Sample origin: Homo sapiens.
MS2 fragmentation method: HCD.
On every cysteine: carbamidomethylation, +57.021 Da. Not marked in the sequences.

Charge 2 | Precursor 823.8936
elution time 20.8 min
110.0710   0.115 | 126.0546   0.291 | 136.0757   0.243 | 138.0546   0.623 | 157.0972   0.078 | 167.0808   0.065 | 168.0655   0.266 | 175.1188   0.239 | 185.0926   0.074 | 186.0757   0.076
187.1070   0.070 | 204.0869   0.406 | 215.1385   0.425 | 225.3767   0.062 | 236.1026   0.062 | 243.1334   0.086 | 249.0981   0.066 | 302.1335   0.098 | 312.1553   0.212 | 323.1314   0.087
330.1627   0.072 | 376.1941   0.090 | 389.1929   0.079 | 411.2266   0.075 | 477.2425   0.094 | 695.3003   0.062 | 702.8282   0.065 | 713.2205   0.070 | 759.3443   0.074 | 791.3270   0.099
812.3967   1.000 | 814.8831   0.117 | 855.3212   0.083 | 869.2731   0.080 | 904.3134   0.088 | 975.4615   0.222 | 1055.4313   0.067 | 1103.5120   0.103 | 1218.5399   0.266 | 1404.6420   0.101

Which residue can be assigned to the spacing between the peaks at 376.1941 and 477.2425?
The gap comes to 101.0484. The residue that fits is threonine (T), residue mass 101.0477.

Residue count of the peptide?
It has 14 residues.

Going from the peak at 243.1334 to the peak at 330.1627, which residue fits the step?
The interval measures 87.0293 and matches serine (S), residue mass 87.0320.

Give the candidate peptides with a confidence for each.
  EISVDQYPTHTSNR (confidence 0.99)

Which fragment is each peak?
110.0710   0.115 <imm(H)> | 126.0546   0.291 <?> | 136.0757   0.243 <imm(Y)> | 138.0546   0.623 <?> | 157.0972   0.078 <?> | 167.0808   0.065 <?> | 168.0655   0.266 <?> | 175.1188   0.239 <y1> | 185.0926   0.074 <?> | 186.0757   0.076 <?>
187.1070   0.070 <SV internal> | 204.0869   0.406 <?> | 215.1385   0.425 <a2> | 225.3767   0.062 <?> | 236.1026   0.062 <?> | 243.1334   0.086 <b2> | 249.0981   0.066 <?> | 302.1335   0.098 <SVD internal> | 312.1553   0.212 <b3-H2O> | 323.1314   0.087 <?>
330.1627   0.072 <b3> | 376.1941   0.090 <y3> | 389.1929   0.079 <?> | 411.2266   0.075 <b4-H2O> | 477.2425   0.094 <y4> | 695.3003   0.062 <?> | 702.8282   0.065 <y12++> | 713.2205   0.070 <?> | 759.3443   0.074 <?> | 791.3270   0.099 <?>
812.3967   1.000 <y7> | 814.8831   0.117 <p-H2O++> | 855.3212   0.083 <?> | 869.2731   0.080 <?> | 904.3134   0.088 <?> | 975.4615   0.222 <y8> | 1055.4313   0.067 <?> | 1103.5120   0.103 <y9> | 1218.5399   0.266 <y10> | 1404.6420   0.101 <y12>

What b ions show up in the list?
b2 and b3.

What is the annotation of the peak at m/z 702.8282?
mz=702.8282; ion=y12++; description=the last 12 residues (SVDQYPTHTSNR), charge 2+

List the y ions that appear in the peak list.
y1, y3, y4, y7, y8, y9, y10 and y12.

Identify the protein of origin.
Chondroitin sulfate proteoglycan 4 (CSPG4, Q6UVK1), residues 297 to 310.